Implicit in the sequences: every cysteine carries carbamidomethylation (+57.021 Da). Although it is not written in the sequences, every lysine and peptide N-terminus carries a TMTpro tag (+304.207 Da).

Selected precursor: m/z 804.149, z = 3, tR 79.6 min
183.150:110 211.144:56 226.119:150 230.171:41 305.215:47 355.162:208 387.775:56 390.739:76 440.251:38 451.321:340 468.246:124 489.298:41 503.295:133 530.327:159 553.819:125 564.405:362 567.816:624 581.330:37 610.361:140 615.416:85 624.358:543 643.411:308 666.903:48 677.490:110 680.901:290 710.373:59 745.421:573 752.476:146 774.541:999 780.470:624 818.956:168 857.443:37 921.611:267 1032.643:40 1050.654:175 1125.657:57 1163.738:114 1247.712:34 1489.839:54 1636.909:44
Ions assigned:
y1	451.321
y2	564.405
y3	677.490
y4	774.541
y4++	387.775
y5	921.611
y6	1050.654
y7	1163.738
b2	530.327
b3	643.411
b4	780.470
b4++	390.739
b6++	503.295
b7++	567.816
b8	1247.712
b8++	624.358
b9++	680.901
b10	1489.839
b10++	745.421
b11	1636.909
b11++	818.956
y6-H2O	1032.643
a3	615.416
a4	752.476
internal PI-CO	183.150
internal PI	211.144
internal PQ	226.119
internal PQE	355.162
internal PQEI	468.246
internal PQEII	581.330
internal PQEIIE	710.373
tag ion	305.215
Possible sequences: {"PQIHPQEIIEFPILK": "99%"}
PTMs: only the fixed ones
Monoisotopic mass: 2409.4281 Da
Share of listed intensity explained: 93%
Protein match: ERI1 exoribonuclease 3 (Eri3, Q8C460)
Position in protein: 158-172
Neutral mass: 2409.425 Da
Order taken from the database: P1-Q2, P5-Q6

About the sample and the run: The sample was sourced from Mus musculus. The peptides result from digestion with trypsin. Fragmentation: HCD.